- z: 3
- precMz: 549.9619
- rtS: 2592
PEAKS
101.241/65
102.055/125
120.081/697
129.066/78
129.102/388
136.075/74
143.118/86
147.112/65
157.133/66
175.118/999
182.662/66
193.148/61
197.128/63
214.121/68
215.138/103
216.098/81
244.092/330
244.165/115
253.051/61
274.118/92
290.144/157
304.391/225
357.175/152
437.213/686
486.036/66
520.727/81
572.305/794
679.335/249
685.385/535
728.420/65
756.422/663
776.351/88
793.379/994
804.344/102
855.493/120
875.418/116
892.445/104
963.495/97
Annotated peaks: 102.055 = imm. E; 120.081 = imm. F; 175.118 = y1; 216.098 = int. NE-CO; 244.092 = int. NE; 290.144 = y2; 357.175 = int. NEL; 437.213 = y3; 572.305 = b6; 679.335 = y5; 685.385 = b7; 756.422 = b8; 776.351 = y6-NH3; 793.379 = y6; 855.493 = b9; 875.418 = y7-NH3; 892.445 = y7; 963.495 = y8
Best hit: KSGGELLAVNELFDR
Estimated confidence: 0.99
Mods: none
Elemental formula: C72H118N20O24
Calculated monoisotopic mass: 1646.8628 Da
Error: +0.7 ppm
Matched intensity: 78%
Backbone bonds with an ion: 8 of 14
Residues whose order the peaks leave open: K1-L6, E11-L12

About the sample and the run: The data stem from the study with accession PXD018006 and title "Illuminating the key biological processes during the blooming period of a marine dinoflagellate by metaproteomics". The sample under study is from Prorocentrum donghaiense. Trypsin digestion, Strata-X C18 desalting, high-pH reversed-phase fractionation into 10 fractions, each analysed twice by nano-LC-MS/MS on a Q Exactive HF, data-dependent top-30 acquisition, label-free. Experimental condition: material: cells (field phytoplankton); setting: coastal sea, dinoflagellate bloom area; extract: tryptic peptides, high-pH reversed-phase fraction. Enzyme used for proteolysis: trypsin. Acquired on Q Exactive HF with HCD.